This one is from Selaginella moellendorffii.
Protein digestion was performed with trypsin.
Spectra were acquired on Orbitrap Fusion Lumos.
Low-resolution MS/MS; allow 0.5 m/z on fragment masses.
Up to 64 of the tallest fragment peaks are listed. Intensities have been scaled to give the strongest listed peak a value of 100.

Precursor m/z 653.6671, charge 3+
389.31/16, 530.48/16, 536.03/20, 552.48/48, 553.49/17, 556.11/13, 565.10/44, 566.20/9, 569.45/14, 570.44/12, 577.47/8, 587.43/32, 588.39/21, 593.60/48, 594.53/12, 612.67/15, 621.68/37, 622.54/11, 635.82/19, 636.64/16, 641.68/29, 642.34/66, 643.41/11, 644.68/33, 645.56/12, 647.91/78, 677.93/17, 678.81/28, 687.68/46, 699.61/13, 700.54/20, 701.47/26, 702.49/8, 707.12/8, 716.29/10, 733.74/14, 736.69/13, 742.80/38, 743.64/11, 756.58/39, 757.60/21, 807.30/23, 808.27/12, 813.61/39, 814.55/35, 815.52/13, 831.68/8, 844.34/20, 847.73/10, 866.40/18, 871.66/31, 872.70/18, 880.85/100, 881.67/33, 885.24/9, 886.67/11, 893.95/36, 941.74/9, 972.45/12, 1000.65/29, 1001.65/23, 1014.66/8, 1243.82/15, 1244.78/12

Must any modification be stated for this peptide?
Nope.

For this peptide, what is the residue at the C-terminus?
Arginine (R).

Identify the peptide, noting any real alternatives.
QAFEELLKEDGFYTIR
How sure: very high, 99%

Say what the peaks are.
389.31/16 y3+, 530.48/16 ?, 536.03/20 b9-H2O++, 552.48/48 y4+, 553.49/17 y4+ isotope, 556.11/13 ?, 565.10/44 y9++, 566.20/9 ?, 569.45/14 ?, 570.44/12 ?, 577.47/8 a5+, 587.43/32 b5-H2O+ or y14+++, 588.39/21 ?, 593.60/48 b10-H2O++, 594.53/12 ?, 612.67/15 ?, 621.68/37 y10++, 622.54/11 ?, 635.82/19 ?, 636.64/16 ?, 641.68/29 ?, 642.34/66 ?, 643.41/11 ?, 644.68/33 ?, 645.56/12 ?, 647.91/78 parent-H2O+++, 677.93/17 y11++, 678.81/28 ?, 687.68/46 ?, 699.61/13 y5+, 700.54/20 b6-H2O+, 701.47/26 b6-NH3+, 702.49/8 b6-NH3+ isotope, 707.12/8 ?, 716.29/10 ?, 733.74/14 ?, 736.69/13 ?, 742.80/38 y12++, 743.64/11 ?, 756.58/39 y6+, 757.60/21 y6+ isotope, 807.30/23 y13++, 808.27/12 ?, 813.61/39 b7-H2O+, 814.55/35 ?, 815.52/13 ?, 831.68/8 b7+, 844.34/20 ?, 847.73/10 ?, 866.40/18 ?, 871.66/31 y7+, 872.70/18 y7+ isotope, 880.85/100 y14++, 881.67/33 ?, 885.24/9 ?, 886.67/11 ?, 893.95/36 ?, 941.74/9 ?, 972.45/12 ?, 1000.65/29 y8+, 1001.65/23 y8+ isotope, 1014.66/8 ?, 1243.82/15 ?, 1244.78/12 ?

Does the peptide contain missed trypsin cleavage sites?
Yes, 1: after K8.

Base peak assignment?
The signal at m/z 880.85 corresponds to y14++, namely the last 14 residues (FEELLKEDGFYTIR), charge 2+.

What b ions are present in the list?
b7.

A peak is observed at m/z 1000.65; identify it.
At m/z 1000.65 the ion is y8+, which denotes the last 8 residues (EDGFYTIR), charge 1+.